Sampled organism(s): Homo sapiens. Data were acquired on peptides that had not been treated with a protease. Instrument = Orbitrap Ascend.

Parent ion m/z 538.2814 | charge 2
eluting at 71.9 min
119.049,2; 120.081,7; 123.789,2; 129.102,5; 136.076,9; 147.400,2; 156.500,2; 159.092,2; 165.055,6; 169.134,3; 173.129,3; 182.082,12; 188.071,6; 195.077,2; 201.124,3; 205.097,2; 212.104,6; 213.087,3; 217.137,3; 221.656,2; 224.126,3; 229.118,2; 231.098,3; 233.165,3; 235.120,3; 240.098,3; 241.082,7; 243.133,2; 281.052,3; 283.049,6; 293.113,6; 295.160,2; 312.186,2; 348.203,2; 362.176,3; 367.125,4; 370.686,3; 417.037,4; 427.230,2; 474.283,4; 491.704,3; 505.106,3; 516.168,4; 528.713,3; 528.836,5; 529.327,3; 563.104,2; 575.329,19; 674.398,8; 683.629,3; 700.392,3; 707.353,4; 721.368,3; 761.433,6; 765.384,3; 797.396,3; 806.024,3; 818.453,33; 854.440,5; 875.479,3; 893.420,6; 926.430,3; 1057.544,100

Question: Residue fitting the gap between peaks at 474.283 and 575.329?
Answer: The peaks are 101.046 apart, matching threonine (T) with residue mass 101.048.

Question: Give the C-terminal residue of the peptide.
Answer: Tryptophan [W].

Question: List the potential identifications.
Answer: QEGSVTRLW [99%]

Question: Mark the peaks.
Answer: imm W at 159.092; y1 at 205.097; b2-H2O at 240.098; b2-NH3 at 241.082; b7-H2O(2+) at 370.686; b8-H2O(2+) at 427.230; y3 at 474.283; y4 at 575.329; y5 at 674.398; y6 at 761.433; y7 at 818.453; b8-NH3 at 854.440

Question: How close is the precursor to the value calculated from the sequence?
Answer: Computed m/z 538.2802, giving +2.3 ppm error.

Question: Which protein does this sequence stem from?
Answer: Transducin beta-like protein 3 (TBL3, Q12788), residues 96 to 104.

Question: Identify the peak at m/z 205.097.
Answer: It is y1 at m/z 205.097: the last residue (W), charge 1+.